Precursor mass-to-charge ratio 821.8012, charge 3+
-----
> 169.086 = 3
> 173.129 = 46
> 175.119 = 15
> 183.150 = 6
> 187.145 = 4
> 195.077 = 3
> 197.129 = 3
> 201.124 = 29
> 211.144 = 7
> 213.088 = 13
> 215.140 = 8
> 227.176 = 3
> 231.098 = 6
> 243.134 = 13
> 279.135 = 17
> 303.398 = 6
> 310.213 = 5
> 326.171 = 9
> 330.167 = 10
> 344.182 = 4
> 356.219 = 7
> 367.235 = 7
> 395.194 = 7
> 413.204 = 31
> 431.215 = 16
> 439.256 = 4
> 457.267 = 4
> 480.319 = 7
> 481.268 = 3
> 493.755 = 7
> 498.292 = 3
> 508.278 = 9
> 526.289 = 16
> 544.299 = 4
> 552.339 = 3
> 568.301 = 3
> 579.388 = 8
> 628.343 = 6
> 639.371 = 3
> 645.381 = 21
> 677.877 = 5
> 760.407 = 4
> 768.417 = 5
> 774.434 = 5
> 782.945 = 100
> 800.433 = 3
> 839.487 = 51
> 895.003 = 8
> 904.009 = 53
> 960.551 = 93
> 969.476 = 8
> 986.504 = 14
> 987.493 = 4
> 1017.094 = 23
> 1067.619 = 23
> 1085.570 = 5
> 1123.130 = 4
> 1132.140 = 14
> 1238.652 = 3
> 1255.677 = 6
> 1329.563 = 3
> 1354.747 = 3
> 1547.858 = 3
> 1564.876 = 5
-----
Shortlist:
- SIETILEIPIVGIVPEDTNVRR	99%
Elemental formula: C109H187N29O35 | Monoisotopic mass: 2462.3744 Da | Matched intensity: 92% | Bonds covered: 14 of 21 | Precursor neutral mass: 2462.382 Da | Order not fixed by the main ion series: S1-I2, P9-I10, G12-I13, P15-E16, T18-R21
Peak assignments: 782.95 is y14²⁺, 960.55 is y17²⁺, 904.01 is y16²⁺, 839.49 is y15²⁺, 173.13 is a2, 413.20 is b4-H2O, 201.12 is b2, 1067.62 is y19²⁺, 1017.09 is y18²⁺, 645.38 is y5, 431.22 is b4, 526.29 is b5-H2O, 175.12 is y1, 986.50 is y8, 1132.14 is y20²⁺, 213.09 is internal-ET-H2O, 243.13 is internal-IE, 330.17 is b3, 326.17 is internal-VPE, 969.48 is y8-NH3, 895.00 is y16-H2O²⁺, 579.39 is internal-PIVGIV, 215.14 is internal-TI, 356.22 is internal-ILE, 211.14 is internal-IP, 367.24 is internal-PIVG, 480.32 is internal-PIVGI, 493.76 is y8²⁺, 628.34 is y11²⁺, 231.10 is internal-ET, 1255.68 is y11, 183.15 is internal-IP-CO, 677.88 is y12²⁺, 310.21 is internal-PIV, 774.43 is y14-NH3²⁺, 1085.57 is y9, 1564.88 is y14, 768.42 is b7-H2O, 439.26 is internal-IVPE, 457.27 is internal-IETI, 1123.13 is y20-H2O²⁺, 187.15 is internal-TI-CO, 760.41 is y6, 344.18 is internal-IET, 544.30 is b5, 1238.65 is y11-NH3, 227.18 is internal-IL, 197.13 is internal-VP, 1354.75 is y12, 1547.86 is y14-NH3, 639.37 is b6-H2O

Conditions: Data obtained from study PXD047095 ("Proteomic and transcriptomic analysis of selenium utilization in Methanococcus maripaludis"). Species of origin: Methanococcus maripaludis. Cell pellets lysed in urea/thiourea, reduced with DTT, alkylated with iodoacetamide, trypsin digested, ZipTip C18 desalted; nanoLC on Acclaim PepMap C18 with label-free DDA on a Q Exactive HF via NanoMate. Experimental condition: strain: JJ (DSM 2067); genome: CP026606; material: cells; medium: McSe medium. Digestion: trypsin. Tandem mass spectra were obtained by HCD.